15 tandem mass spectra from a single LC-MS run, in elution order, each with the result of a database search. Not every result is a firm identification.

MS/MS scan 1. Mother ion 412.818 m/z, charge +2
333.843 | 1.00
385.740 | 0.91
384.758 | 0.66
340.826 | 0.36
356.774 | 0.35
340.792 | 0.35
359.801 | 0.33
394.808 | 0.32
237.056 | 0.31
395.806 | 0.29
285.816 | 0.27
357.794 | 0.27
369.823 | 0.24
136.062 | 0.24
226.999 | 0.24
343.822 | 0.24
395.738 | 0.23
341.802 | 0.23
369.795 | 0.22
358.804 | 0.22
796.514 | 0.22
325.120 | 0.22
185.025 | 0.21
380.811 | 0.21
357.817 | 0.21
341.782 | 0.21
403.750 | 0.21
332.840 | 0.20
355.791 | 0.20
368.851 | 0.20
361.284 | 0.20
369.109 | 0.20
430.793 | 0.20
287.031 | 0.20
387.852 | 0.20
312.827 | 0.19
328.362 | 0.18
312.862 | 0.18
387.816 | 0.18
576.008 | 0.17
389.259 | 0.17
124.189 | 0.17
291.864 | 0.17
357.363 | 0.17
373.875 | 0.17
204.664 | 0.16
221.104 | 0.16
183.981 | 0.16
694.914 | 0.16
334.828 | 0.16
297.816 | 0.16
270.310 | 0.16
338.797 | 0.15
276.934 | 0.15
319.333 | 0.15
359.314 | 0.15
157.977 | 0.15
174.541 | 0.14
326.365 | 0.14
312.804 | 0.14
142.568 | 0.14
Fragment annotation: no assignments
Putative IDs: not identified

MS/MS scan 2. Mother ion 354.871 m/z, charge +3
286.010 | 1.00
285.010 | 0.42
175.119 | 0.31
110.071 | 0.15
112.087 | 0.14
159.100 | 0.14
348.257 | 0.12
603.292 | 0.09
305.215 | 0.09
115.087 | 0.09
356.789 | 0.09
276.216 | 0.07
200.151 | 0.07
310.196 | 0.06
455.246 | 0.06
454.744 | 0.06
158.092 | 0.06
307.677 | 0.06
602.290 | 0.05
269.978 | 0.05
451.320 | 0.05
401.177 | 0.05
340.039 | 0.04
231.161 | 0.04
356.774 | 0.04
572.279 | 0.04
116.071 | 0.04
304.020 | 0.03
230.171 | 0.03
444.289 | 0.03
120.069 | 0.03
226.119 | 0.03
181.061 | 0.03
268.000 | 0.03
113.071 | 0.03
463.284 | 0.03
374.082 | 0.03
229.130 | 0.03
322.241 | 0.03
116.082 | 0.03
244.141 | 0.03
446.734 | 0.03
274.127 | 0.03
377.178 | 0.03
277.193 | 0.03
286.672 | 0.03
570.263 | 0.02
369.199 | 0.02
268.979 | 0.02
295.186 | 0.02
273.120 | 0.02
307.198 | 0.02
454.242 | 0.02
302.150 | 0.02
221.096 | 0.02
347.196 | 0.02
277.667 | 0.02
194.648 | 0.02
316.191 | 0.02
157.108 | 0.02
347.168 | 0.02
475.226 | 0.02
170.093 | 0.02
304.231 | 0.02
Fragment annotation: 175.119 y1; 112.087 immonium R-NH3; 305.215 cleaved tag; 310.196 b3 2+; 158.092 y1-NH3; 602.290 y6; 231.161 b1 2+; 273.120 y2-NH3; 157.108 y1-H2O; 347.168 y3
Putative IDs: {"(tmtpro)-RGTPGDR": "long shot, 30%", "none of these": "likely, 70%"}

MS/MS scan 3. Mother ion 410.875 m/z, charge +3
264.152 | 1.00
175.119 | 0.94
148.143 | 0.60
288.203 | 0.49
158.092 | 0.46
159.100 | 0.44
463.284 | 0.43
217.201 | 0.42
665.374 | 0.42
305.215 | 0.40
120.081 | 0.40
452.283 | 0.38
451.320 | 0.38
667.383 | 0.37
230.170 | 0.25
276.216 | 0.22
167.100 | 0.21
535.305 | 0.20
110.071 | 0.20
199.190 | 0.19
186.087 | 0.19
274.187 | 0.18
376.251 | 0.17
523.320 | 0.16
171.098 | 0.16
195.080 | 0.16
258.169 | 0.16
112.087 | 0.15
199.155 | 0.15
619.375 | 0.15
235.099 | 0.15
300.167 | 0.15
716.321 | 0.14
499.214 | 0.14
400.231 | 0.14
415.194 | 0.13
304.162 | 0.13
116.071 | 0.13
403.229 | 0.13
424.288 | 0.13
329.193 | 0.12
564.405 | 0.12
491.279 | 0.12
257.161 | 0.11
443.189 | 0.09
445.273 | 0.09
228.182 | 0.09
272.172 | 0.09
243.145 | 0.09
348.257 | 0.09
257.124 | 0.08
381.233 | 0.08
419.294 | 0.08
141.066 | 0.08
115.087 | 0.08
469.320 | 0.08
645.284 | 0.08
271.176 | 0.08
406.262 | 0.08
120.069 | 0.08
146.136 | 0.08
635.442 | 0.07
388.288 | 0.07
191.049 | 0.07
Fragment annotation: no assignments
Putative IDs: not identified

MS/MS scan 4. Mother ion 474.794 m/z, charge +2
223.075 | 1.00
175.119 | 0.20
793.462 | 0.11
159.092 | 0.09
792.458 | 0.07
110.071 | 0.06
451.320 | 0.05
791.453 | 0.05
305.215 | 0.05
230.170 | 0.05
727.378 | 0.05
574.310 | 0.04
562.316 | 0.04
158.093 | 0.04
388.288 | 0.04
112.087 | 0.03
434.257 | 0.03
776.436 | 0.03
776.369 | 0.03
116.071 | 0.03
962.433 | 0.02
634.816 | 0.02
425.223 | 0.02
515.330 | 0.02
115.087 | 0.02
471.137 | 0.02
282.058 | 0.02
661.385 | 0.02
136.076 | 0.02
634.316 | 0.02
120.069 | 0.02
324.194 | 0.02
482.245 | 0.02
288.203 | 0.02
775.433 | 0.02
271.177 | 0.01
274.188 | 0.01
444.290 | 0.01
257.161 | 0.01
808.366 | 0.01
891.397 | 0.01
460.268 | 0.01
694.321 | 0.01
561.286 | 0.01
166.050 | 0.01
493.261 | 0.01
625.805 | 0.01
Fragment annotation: no assignments
Putative IDs: unassigned
Several fragments fit a peptide of similar m/z: (tmtpro)-RADSDNWVR [z=3] - 175.119 y1; 274.188 y2; 460.268 y3; 574.310 y4; 776.369 y6; 891.397 y7; 962.433 y8

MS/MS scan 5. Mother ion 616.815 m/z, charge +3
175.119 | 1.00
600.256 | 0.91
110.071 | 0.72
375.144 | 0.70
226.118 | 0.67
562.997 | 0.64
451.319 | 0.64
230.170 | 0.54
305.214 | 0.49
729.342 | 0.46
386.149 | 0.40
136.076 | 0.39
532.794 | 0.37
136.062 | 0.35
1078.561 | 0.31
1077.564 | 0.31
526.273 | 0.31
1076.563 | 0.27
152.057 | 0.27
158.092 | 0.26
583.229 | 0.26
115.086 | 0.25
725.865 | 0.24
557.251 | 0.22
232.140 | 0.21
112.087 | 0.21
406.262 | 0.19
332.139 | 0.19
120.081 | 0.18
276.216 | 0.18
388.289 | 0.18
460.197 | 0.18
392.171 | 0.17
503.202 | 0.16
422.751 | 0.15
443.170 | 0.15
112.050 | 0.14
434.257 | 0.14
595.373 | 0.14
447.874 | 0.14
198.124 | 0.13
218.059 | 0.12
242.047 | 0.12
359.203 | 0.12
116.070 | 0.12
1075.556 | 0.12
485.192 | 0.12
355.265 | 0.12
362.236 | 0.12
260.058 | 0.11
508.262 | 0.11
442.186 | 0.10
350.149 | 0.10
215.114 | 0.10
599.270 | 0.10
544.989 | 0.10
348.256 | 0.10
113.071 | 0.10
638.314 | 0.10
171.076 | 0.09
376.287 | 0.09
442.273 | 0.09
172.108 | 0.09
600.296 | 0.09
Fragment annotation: no assignments
Putative IDs: no confident match

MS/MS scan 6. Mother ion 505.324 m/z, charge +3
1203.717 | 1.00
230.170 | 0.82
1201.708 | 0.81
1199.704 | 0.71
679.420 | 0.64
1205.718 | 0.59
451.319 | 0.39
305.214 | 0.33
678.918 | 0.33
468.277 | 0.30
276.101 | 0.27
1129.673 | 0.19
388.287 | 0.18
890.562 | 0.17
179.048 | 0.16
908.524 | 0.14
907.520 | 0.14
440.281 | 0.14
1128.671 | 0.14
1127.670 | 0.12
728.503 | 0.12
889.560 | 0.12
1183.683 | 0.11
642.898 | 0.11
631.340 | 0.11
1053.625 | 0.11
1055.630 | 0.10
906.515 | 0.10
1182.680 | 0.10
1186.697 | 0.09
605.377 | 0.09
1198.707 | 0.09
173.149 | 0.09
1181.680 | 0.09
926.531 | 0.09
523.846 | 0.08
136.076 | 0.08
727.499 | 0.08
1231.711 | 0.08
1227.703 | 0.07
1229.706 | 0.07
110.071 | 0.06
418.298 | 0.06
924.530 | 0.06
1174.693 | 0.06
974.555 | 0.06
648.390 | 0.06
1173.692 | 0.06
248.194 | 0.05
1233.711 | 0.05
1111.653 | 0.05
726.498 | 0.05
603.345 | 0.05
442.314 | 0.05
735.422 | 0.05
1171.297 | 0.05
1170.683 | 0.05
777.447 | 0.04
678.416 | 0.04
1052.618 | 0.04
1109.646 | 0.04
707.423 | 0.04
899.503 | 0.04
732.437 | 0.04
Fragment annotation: no assignments
Putative IDs: unidentified

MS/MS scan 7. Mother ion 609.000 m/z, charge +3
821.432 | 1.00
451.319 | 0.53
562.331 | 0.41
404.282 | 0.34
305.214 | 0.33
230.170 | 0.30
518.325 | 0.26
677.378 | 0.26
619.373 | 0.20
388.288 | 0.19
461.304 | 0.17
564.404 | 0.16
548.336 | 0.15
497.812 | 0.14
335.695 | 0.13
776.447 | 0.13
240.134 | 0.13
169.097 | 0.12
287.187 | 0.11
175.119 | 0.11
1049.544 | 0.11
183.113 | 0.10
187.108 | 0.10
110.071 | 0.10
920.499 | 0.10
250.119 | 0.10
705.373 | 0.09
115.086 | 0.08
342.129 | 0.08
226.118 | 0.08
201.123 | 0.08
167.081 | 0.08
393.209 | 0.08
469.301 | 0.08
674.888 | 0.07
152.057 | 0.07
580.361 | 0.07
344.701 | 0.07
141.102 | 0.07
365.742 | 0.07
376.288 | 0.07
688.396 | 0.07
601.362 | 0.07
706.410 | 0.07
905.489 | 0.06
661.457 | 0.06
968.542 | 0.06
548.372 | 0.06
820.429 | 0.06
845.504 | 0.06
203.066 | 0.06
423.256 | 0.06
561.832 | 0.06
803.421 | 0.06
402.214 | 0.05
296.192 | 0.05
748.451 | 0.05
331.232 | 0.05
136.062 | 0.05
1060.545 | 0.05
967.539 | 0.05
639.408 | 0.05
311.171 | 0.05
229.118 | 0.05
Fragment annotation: no assignments
Putative IDs: unassigned

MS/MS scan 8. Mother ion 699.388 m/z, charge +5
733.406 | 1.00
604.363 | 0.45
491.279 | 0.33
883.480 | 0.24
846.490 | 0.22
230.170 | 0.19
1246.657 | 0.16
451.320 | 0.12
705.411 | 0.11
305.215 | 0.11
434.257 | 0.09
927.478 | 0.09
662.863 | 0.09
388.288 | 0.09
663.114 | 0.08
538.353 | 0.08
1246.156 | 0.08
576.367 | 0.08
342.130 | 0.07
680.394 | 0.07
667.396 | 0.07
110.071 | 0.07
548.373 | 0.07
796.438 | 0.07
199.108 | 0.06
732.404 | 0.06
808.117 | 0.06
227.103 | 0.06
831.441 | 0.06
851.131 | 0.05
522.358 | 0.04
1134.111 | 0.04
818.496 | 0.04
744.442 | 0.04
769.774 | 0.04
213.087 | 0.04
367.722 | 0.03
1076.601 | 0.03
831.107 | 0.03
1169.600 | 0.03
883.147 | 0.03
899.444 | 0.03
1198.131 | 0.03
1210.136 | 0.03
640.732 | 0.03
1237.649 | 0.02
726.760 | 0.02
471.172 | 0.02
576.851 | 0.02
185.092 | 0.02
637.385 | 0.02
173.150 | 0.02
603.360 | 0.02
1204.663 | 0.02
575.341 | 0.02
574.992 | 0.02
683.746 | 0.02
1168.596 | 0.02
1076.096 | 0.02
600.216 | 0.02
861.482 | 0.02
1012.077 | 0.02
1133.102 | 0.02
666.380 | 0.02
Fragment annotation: no assignments
Putative IDs: none found

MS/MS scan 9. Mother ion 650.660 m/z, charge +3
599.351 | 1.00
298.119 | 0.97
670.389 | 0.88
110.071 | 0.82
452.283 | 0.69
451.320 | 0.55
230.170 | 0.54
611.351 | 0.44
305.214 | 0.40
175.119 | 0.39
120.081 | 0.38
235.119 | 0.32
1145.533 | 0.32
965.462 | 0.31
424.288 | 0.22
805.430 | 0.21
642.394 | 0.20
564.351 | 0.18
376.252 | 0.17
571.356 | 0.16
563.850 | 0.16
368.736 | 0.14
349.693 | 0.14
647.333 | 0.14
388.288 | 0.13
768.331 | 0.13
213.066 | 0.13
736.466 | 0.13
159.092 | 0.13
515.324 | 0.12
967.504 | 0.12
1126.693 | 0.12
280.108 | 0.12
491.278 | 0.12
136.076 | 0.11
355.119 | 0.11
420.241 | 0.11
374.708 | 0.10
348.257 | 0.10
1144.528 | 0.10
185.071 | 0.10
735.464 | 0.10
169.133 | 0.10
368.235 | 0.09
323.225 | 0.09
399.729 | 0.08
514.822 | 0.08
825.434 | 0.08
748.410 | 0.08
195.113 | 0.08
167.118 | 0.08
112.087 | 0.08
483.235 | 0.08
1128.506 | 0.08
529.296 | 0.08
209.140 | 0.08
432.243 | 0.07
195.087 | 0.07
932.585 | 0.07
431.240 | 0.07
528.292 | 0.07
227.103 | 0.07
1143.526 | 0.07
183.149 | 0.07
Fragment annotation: no assignments
Putative IDs: not identified

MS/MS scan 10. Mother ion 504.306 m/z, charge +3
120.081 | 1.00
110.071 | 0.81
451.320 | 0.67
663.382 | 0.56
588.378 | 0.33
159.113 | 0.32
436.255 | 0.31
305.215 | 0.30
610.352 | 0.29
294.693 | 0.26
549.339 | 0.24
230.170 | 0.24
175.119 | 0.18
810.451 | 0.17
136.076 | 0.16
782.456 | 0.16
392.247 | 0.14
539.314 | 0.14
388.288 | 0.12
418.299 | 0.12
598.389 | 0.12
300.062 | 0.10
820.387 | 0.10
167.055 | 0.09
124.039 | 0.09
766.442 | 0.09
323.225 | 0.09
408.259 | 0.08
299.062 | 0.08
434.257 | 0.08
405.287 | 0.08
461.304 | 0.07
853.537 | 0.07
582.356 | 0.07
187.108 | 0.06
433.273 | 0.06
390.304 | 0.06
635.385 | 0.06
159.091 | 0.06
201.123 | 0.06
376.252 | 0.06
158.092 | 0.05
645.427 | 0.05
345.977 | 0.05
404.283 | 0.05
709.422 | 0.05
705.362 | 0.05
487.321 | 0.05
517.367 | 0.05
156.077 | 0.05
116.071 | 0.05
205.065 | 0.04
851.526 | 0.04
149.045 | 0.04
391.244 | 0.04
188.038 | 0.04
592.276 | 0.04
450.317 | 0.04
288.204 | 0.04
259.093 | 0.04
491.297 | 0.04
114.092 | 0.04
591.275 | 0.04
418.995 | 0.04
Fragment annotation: no assignments
Putative IDs: no peptide assigned

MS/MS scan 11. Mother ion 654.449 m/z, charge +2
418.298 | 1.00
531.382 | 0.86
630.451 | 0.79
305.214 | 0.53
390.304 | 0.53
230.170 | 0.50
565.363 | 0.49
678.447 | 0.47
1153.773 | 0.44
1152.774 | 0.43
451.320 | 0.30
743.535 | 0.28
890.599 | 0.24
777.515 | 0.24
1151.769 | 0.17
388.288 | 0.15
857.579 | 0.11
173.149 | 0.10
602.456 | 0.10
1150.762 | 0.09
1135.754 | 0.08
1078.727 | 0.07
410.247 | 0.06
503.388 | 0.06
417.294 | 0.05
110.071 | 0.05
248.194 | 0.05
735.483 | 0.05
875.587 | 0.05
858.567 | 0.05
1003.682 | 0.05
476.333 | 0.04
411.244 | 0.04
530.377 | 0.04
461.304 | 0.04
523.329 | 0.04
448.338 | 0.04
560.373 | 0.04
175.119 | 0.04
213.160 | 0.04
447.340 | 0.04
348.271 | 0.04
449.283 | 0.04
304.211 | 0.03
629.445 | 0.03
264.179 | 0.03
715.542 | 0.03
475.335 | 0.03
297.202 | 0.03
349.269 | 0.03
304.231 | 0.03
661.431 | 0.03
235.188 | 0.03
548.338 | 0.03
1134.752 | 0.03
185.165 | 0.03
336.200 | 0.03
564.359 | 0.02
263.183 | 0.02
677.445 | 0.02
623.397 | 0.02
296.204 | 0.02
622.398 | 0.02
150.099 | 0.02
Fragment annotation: no assignments
Putative IDs: no confident match

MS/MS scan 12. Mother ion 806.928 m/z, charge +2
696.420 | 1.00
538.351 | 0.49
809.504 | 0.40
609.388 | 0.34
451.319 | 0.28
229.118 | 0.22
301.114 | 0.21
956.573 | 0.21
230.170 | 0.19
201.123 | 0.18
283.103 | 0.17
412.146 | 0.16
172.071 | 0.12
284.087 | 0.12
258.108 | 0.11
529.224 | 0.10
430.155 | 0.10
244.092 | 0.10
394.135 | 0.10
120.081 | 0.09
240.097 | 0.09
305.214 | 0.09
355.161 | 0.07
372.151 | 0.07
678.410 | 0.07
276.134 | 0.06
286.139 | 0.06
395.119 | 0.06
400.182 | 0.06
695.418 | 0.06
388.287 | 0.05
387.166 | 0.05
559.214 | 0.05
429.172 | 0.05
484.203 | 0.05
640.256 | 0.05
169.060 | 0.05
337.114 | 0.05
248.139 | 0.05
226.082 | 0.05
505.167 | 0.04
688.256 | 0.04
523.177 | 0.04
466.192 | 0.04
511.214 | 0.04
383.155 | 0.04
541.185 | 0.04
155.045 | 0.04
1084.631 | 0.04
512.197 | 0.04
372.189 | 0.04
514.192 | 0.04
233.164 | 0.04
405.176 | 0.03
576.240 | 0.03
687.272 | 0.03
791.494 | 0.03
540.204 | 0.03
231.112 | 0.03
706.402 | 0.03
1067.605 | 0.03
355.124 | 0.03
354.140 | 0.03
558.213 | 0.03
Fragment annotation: no assignments
Putative IDs: no reliable match

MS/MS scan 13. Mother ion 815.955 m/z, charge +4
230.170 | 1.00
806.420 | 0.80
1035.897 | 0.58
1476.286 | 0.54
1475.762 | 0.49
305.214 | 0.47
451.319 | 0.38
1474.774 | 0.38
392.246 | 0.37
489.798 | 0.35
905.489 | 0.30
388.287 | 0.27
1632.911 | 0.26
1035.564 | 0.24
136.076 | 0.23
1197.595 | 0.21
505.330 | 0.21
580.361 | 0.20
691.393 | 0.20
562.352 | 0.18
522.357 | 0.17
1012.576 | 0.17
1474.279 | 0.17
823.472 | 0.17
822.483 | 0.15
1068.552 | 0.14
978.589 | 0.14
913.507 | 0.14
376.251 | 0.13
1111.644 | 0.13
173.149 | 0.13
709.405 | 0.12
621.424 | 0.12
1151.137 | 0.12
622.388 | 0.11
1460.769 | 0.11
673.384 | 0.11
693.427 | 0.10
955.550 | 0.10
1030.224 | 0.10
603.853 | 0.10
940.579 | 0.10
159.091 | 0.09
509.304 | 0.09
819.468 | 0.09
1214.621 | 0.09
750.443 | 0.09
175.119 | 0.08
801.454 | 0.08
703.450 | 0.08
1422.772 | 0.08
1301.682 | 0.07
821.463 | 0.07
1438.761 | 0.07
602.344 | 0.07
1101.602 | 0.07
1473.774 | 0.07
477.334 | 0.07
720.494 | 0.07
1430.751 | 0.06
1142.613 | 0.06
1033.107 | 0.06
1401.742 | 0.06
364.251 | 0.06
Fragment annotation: no assignments
Putative IDs: unassigned

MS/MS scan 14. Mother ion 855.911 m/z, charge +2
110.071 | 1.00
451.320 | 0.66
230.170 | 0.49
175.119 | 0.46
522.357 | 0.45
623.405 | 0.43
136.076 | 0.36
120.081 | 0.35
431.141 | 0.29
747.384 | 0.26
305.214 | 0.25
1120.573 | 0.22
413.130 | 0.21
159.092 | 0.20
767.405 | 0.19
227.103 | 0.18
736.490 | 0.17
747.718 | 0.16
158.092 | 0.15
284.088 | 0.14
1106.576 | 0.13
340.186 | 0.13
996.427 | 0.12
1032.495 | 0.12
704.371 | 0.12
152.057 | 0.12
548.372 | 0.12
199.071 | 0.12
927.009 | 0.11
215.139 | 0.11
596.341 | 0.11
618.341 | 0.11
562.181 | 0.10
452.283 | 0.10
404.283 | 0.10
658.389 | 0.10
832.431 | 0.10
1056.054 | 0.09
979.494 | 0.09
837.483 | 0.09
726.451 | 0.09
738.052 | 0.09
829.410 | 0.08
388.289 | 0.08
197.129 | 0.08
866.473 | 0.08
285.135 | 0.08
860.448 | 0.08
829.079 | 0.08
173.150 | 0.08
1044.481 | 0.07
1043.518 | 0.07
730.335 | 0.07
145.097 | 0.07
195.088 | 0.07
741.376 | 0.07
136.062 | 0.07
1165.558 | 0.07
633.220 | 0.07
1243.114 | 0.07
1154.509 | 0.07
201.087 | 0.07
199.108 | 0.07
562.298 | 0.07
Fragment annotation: no assignments
Putative IDs: unknown

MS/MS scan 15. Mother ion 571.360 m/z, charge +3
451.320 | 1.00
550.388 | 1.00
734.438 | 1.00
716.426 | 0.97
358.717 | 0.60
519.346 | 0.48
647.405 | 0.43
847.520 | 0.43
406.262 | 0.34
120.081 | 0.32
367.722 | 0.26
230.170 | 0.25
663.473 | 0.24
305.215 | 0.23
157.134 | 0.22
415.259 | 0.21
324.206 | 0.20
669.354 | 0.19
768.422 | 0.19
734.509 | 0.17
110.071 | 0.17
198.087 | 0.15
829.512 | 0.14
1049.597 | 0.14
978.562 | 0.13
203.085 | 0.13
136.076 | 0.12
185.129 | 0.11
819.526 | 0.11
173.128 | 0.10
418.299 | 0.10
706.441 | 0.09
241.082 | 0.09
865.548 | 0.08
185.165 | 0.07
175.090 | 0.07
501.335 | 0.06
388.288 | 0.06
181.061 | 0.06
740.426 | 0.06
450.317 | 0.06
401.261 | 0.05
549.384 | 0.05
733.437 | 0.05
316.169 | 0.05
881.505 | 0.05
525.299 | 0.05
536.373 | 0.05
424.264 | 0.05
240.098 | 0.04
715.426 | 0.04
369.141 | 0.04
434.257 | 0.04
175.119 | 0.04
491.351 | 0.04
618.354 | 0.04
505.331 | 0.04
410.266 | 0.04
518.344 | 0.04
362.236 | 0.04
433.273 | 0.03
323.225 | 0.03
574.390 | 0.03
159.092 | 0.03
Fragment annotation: no assignments
Putative IDs: none found

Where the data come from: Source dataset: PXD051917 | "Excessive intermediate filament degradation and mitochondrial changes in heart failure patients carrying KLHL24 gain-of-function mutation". Species of origin: Homo sapiens. The protease here was trypsin. Mass spectrometer: Orbitrap Exploris 480. Fragmentation method: HCD.